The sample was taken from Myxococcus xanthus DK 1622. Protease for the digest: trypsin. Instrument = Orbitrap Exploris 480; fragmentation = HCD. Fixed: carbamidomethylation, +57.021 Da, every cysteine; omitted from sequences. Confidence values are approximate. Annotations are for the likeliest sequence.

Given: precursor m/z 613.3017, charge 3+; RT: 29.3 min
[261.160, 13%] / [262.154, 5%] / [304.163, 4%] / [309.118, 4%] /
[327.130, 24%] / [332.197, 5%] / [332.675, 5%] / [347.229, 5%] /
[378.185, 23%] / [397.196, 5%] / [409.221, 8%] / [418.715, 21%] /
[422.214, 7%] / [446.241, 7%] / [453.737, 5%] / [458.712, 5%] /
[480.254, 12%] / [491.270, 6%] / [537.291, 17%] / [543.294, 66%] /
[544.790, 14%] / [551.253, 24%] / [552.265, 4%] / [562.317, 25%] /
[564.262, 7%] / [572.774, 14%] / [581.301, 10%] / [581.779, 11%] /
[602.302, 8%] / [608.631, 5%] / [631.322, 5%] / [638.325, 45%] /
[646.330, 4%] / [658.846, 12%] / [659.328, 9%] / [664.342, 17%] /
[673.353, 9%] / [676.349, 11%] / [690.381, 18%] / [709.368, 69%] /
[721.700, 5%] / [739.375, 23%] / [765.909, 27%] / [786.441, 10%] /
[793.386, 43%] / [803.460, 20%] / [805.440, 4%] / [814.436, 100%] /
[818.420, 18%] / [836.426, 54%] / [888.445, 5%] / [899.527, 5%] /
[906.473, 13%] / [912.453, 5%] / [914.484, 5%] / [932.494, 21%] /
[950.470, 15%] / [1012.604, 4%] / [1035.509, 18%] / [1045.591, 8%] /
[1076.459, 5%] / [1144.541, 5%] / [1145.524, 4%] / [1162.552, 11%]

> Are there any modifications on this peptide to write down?
No, none.

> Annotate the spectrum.
262.15 y2 +SR, 409.22 y3 +F, 480.25 y4 +A, 581.30 y5 +T, 638.33 y6 +G, 739.38 y7 +T, 836.43 y8 +P, 418.72 y8++, 950.47 y9 +N, 1162.55 y11 +PD, 581.78 y11++, 378.19 b3 +MVF, 491.27 b4 +L, 676.35 b6 +AN, 818.42 y8-H2O, 1144.54 y11-H2O, 1145.52 y11-NH3, 572.77 y11-H2O++, 659.33 b6-NH3, 327.13 NPD internal, 332.20 FLA internal, 446.24 FLAN internal

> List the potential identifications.
  MVFLANPDNPTGTAFSR, firm, 99%

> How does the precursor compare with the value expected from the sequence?
By calculation the m/z is 613.3016, which means an error of +0.2 ppm.

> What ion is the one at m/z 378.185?
The m/z 378.185 peak is b3, meaning the first 3 residues (MVF), charge 1+.

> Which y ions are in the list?
y2, y3, y4, y5, y6, y7, y8, y9 and y11.

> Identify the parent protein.
Histidinol-phosphate aminotransferase (hisC, Q1D556), residues 157 to 173.